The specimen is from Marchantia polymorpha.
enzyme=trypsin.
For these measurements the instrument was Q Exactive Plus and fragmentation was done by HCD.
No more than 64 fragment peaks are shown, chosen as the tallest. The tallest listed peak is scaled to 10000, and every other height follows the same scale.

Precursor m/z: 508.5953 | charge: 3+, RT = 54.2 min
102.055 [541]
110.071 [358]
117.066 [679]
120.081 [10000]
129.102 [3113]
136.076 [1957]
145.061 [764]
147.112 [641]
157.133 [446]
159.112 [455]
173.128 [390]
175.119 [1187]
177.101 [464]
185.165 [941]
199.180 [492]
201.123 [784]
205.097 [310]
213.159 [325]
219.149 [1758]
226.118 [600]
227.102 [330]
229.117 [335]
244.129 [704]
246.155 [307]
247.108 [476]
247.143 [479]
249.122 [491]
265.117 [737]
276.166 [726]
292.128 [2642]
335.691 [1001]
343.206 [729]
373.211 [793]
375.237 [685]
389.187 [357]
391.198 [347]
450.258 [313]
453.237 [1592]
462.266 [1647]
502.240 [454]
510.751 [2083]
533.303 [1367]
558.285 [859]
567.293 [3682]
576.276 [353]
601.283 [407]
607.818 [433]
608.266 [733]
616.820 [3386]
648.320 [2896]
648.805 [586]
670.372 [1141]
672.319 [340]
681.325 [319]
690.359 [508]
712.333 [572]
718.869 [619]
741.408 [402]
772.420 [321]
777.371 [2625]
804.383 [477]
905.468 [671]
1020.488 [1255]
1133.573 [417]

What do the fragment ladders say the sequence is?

Since the precursor at m/z 508.5953 has charge 3+, its neutral mass is 1522.764 Da.

Reading the y ions from the C-terminus, with water plus a proton (19.018) as the start:
y1 175.119: +156.101 = R
y2 276.166: +101.047 = T
y3 375.237: +99.071 = V
y4 462.266: +87.029 = S
y5 533.303: +71.037 = A
y7 777.371: +244.068 = a mass that would fit D + E
y8 905.468: +128.097 = K
y9 1020.488: +115.020 = D
y10 1133.573: +113.085 = L/I
Gap from the last y ion to MH+: 390.20 = residues not identified by this step

b series, read from the N-terminus, beginning at a proton (1.007):
b2 145.061: +144.054 = a mass that would fit G + S
b3 292.128: +147.067 = F
b4 391.198: +99.070 = V

Reading, N- to C-terminus: <144.054>FVLDK<244.068>ASVTR (unresolved stretches are given as masses). I and L are not distinguished.

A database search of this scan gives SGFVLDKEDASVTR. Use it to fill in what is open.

SG accounts for the 144.054 gap (calc. 144.053).
ED accounts for the 244.068 gap (calc. 244.070).
Peptide mass: 1522.763 Da (calculated).

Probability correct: 0.99
Assignments:
| m/z | ion |
|---|---|
| 120.081 | imm F |
| 567.293 | y10(2+) |
| 616.820 | y11(2+) |
| 292.128 | b3 |
| 777.371 | y7 |
| 510.751 | y9(2+) |
| 219.149 | internal-FV-CO |
| 462.266 | y4 |
| 453.237 | y8(2+) |
| 533.303 | y5 |
| 1020.488 | y9 |
| 175.119 | y1 |
| 185.165 | internal-VL-CO |
| 558.285 | y10-H2O(2+) |
| 201.123 | internal-VT |
| 145.061 | b2 |
| 276.166 | y2 |
| 244.129 | internal-DK |
| 375.237 | y3 |
| 117.066 | a2 |
| 905.468 | y8 |
| 718.869 | y13(2+) |
| 102.055 | imm E |
| 690.359 | y12(2+) |
| 247.143 | internal-FV |
| 177.101 | internal-GF-CO |
| 502.240 | y9-NH3(2+) |
| 607.818 | y11-H2O(2+) |
| 1133.573 | y10 |
| 173.128 | internal-VT-CO |
| 389.187 | y7(2+) |
| 391.198 | b4 |
| 229.117 | internal-LD |
| 213.159 | internal-VL |
| 205.097 | internal-GF |